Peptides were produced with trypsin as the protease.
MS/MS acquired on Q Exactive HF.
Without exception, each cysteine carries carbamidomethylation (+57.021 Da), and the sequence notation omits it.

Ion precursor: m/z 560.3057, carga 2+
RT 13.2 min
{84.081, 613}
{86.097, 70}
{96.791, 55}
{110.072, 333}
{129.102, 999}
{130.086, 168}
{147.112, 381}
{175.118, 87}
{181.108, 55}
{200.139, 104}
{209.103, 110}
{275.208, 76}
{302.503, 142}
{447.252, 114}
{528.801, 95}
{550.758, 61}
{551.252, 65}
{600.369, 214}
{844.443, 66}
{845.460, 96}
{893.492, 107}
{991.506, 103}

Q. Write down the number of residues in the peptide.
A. Residues: 9.

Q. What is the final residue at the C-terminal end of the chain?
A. Lysine, K.

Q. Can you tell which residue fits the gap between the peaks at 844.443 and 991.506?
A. The observed gap, 147.063, agrees with the residue mass of phenylalanine (F), 147.068.

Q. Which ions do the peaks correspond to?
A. [(147.112, "y1"), (275.208, "y2"), (600.369, "y5"), (844.443, "y7"), (991.506, "y8"), (129.102, "y1-H2O"), (130.086, "y1-NH3"), (84.081, "immonium K-NH3")]

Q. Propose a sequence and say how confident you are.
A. KFEDPEVKK (firm)